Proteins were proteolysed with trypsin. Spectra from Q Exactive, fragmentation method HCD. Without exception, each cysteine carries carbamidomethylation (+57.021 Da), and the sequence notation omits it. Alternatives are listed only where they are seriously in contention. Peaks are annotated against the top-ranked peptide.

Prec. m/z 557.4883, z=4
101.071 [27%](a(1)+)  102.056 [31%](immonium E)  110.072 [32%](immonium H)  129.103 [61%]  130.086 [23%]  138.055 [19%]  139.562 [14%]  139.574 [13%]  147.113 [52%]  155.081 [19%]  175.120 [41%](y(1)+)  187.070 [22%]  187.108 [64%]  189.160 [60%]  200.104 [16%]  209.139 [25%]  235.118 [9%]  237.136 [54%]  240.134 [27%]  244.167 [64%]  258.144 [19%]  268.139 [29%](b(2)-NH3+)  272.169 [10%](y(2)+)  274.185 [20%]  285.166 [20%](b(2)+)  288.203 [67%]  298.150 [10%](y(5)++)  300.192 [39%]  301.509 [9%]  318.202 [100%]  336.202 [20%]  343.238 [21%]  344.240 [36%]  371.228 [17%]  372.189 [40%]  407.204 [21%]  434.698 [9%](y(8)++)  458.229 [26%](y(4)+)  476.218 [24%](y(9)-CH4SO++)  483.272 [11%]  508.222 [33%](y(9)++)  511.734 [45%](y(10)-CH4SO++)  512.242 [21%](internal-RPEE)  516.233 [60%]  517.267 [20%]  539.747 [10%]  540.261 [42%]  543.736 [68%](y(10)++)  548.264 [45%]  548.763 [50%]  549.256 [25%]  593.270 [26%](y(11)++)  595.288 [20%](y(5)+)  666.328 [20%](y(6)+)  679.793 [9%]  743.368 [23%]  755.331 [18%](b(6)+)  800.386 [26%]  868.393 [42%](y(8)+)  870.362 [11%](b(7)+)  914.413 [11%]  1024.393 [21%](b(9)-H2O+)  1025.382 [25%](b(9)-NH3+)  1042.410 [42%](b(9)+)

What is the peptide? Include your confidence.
{"QRPEEDDGDVAM[+15.9949]SDAHDAPR": "secure"}

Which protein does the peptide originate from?
Nuclear RNA export factor 1 (NXF1, A0A8V0X1Y3, Gallus gallus), residues 180 to 199.